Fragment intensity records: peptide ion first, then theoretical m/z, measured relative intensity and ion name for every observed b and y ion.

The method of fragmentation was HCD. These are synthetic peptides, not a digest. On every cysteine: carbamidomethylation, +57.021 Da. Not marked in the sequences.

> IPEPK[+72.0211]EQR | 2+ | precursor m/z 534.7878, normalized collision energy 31
175.119 [20] = y1
211.144 [14] = b2
303.178 [12] = y2
316.672 [2] = y4 2+
340.187 [9] = b3
365.198 [47] = y5 2+
432.220 [5] = y3
437.239 [1] = b4
478.246 [98] = y7 2+
632.336 [5] = y4
637.356 [1] = b5
729.389 [100] = y5
766.398 [2] = b6
858.432 [18] = y6
894.457 [1] = b7
955.484 [16] = y7

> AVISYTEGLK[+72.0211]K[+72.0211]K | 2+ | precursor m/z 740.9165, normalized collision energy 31
147.113 [83] = y1
171.113 [100] = b2
284.197 [11] = b3
347.229 [17] = y2
371.229 [12] = b4
423.750 [2] = y6 2+
547.345 [32] = y3
555.806 [13] = y8 2+
567.806 [1] = b10 2+
655.864 [1] = y10 2+
660.429 [4] = y4
667.864 [3] = b11 2+
705.398 [2] = y11 2+
717.451 [34] = y5
764.383 [8] = b7
821.404 [3] = b8
846.493 [25] = y6
947.541 [73] = y7
1110.604 [10] = y8
1197.636 [41] = y9
1310.720 [16] = y10

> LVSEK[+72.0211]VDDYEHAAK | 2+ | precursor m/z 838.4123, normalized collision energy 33
147.113 [12] = y1
213.160 [54] = b2
218.150 [19] = y2
289.187 [19] = y3
300.192 [18] = b3
417.193 [60] = y7 2+
426.246 [37] = y4
429.234 [6] = b4
555.289 [16] = y5
624.299 [23] = y10 2+
718.352 [21] = y6
732.336 [10] = y12 2+
833.379 [21] = y7
948.406 [100] = y8
1047.474 [89] = y9
1247.590 [38] = y10
1376.633 [17] = y11
1463.665 [62] = y12

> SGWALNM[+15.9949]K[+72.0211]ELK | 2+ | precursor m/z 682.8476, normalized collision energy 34
145.061 [7] = b2
147.113 [41] = y1
260.197 [19] = y2
331.140 [100] = b3
389.239 [11] = y3
402.177 [49] = b4
515.261 [27] = b5
589.356 [17] = y4
609.795 [4] = b10 2+
736.391 [26] = y5
776.340 [73] = b7
850.434 [81] = y6
963.518 [68] = y7
1034.555 [74] = y8